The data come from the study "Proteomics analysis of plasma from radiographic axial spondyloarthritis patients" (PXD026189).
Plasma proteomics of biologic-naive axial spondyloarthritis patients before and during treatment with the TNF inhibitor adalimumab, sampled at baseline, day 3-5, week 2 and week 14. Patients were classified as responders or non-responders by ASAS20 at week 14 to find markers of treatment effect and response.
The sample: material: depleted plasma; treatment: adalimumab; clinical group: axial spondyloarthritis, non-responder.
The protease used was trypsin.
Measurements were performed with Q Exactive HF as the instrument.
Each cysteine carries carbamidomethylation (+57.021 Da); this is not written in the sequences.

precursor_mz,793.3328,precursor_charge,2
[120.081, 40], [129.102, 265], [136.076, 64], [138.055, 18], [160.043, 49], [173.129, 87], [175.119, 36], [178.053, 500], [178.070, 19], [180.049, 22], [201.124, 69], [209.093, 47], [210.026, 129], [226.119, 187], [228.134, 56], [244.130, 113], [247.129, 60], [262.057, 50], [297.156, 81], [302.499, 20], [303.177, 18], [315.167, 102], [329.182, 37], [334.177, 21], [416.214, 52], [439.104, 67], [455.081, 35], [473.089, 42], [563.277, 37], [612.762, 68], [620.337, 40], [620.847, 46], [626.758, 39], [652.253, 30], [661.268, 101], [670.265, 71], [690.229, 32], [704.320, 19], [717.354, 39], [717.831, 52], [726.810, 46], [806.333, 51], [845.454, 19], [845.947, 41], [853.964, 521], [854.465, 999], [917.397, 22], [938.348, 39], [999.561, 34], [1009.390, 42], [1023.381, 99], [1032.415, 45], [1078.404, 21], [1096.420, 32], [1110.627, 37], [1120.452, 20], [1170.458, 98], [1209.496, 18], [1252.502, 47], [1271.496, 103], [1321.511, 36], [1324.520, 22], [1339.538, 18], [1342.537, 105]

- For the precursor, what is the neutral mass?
  M = (m/z − 1.00728) × 2 = 1584.651 Da.

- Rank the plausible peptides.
  DKATFGCHDGYSLD
Confidence: confident, 99%

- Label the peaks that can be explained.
  y2 +LD = 247.129, y7 = 806.333, y9 +GC = 1023.381, y10 +F = 1170.458, y11 +T = 1271.496, y12 +A = 1342.537, b2 +DK = 244.130, b3 +A = 315.167, b4 +T = 416.214, b5 +F = 563.277, b8 +GCH = 917.397, b9 +D = 1032.415, b11 +GY = 1252.502, b11 2+ = 626.758, b12 +S = 1339.538, b12 2+ = 670.265, b13 2+ +L = 726.810, y12-H2O = 1324.520, b2-H2O = 226.119, b3-H2O = 297.156, b12-H2O = 1321.511, b12-H2O 2+ = 661.268, imm F = 120.081, imm Y = 136.076